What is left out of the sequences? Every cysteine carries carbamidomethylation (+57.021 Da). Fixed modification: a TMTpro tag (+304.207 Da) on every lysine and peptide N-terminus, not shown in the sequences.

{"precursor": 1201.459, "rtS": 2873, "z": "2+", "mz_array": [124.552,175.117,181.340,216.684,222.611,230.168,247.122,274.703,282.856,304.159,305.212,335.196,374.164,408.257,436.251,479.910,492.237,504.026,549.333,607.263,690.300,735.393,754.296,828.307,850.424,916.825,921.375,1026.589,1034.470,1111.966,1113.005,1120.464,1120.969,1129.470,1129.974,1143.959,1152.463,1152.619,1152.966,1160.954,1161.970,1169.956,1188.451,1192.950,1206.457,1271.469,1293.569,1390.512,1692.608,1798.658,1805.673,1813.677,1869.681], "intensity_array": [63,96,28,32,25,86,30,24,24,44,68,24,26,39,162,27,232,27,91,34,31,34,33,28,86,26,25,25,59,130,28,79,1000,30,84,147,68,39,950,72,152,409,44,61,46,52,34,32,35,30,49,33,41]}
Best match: MLGEDS[Phospho]DEEEEM[Oxidation]DTSER, very high, 99%
Formula: C84[13C]7H146N21[15N]2O46PS2; Matched intensity: 23%; Observed mass: 2400.903 Da
Peak annotations:
- 175.117: y1
- 304.159: y2
- 305.212: cleaved tag
- 374.164: y3-17
- 408.257: a1
- 436.251: b1
- 492.237: y4
- 549.333: b2
- 607.263: y5
- 690.300: y6-64
- 735.393: b4
- 754.296: y6
- 850.424: b5
- 1034.470: b7-98
- 1152.463: p-98(2+)
- 1192.950: p-17(2+)
- 1206.457: y10-64

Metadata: The study's record names Homo sapiens and Bos taurus. The study develops a post-labelling treatment to reverse over-labelling of serine, threonine and tyrosine residues by NHS-ester isobaric (TMT) reagents, aiming to improve identification and quantitation. A BSA/casein digest was treated with methanol, ammonium hydroxide, hydroxylamine or methylamine, and TMTpro-labelled Expi293 human cell peptides were quenched with Tris, hydroxylamine or methylamine, then pooled and phospho-enriched to test compatibility with phosphopeptides. Sample details: strain: Expi293; material: cell line tryptic peptides; treatment: pooled quench conditions; extract: phosphopeptide enriched (Zr IMAC); pooled channels: Tris, hydroxylamine, methylamine quench. Proteolysis was carried out with trypsin. Recorded with HCD fragmentation (instrument: Orbitrap Ascend).